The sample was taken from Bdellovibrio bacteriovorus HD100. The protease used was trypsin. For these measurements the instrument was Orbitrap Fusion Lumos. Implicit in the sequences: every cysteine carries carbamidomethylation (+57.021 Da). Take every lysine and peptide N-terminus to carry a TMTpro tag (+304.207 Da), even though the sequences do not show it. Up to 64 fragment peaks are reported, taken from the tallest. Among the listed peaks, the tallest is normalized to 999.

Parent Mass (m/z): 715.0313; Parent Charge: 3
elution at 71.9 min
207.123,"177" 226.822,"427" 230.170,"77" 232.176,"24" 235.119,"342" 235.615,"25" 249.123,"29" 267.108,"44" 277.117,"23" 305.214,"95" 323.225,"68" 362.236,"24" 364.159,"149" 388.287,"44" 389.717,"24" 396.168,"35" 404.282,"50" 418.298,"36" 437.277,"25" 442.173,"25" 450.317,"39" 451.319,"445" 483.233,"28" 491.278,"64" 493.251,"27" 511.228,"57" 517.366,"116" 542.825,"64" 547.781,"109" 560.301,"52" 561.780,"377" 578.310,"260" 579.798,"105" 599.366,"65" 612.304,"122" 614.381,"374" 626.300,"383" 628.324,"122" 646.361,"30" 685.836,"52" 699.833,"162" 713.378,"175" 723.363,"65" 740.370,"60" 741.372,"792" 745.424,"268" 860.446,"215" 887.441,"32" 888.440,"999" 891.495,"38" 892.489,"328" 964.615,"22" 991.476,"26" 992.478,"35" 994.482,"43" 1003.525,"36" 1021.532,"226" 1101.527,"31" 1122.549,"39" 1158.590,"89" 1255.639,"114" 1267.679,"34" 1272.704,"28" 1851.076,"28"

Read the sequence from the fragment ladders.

Precursor record: m/z 715.0313 | charge 3+ | neutral mass 2142.072 Da.

Reading the y ions from the C-terminus, with water plus a proton (19.018) as the start:
y1 451.319: +432.301 = K(+304.21)
y2 614.381: +163.062 = Y
y3 745.424: +131.043 = M
y4 892.489: +147.065 = F
y5 1021.532: +129.043 = E
y6 1158.590: +137.058 = H
y7 1255.639: +97.049 = P
Taking the last y ion from MH+ leaves 887.44 = an open gap

The b ladder begins at 1.007 (a proton) and is read from the N-terminus:
b1 362.236: +361.229 = G with the terminal +304.21
b2 491.278: +129.042 = E
b3 578.310: +87.032 = S
b4 741.372: +163.062 = Y
b5 888.440: +147.068 = F
b7 1122.549: +234.109 = maybe A + Y, or F + S, or H + P; order not shown

The match is GESYFPHEFMYK (calculated mass 2142.074 Da).

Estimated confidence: very strong, 99%
Peak labels:
451.319,y1
614.381,y2
745.424,y3
892.489,y4
1021.532,y5
1158.590,y6
579.798,y6^2
1255.639,y7
628.324,y7^2
362.236,b1
491.278,b2
578.310,b3
741.372,b4
888.440,b5
1122.549,b7
561.780,b7^2
626.300,b8^2
699.833,b9^2
1003.525,y5-H2O
560.301,b3-H2O
723.363,b4-H2O
713.378,a4
860.446,a5
207.123,PH-CO internal
235.119,PH internal
249.123,EF-CO internal
267.108,HE internal
277.117,EF internal
364.159,PHE internal
511.228,FPHE internal
305.214,tag ion